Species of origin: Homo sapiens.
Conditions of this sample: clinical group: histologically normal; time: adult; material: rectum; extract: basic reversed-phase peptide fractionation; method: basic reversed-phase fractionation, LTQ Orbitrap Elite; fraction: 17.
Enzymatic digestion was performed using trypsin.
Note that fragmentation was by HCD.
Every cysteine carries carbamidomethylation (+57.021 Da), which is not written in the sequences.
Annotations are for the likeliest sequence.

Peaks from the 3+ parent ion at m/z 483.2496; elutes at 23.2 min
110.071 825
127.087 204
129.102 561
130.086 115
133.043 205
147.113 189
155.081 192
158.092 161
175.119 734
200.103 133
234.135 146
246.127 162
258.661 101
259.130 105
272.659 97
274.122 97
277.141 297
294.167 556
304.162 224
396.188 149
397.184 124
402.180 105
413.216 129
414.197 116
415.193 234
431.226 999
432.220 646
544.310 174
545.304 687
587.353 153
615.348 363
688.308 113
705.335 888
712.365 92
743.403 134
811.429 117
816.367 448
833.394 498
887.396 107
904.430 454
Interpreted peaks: 431.226 = b3, 705.335 = y5, 110.071 = imm H, 175.119 = y1, 545.304 = y4, 432.220 = y3, 294.167 = b2, 833.394 = y6, 904.430 = y7, 816.367 = y6-NH3, 615.348 = b5, 277.141 = b2-NH3, 415.193 = y3-NH3, 304.162 = y2, 133.043 = imm C(cam), 544.310 = b4, 246.127 = internal CL-CO, 158.092 = y1-NH3, 587.353 = a5, 743.403 = b6, 200.103 = internal AQ, 413.216 = b3-H2O, 414.197 = b3-NH3, 688.308 = y5-NH3, 887.396 = y7-NH3, 402.180 = internal QCL, 274.122 = internal CL, 272.659 = b4^2
Top hit: HRHLAQCLQER
Confidence: 0.99
PTMs: only the fixed ones
Formula: C59H98N24O17S
Calculated monoisotopic mass: 1446.7262 Da
Error: +0.5 ppm
Matched intensity: 82%
From protein: GH3 domain-containing protein (GHDC, Q8N2G8)
Location: 517-527
Species: Homo sapiens
Observed mass: 1446.727 Da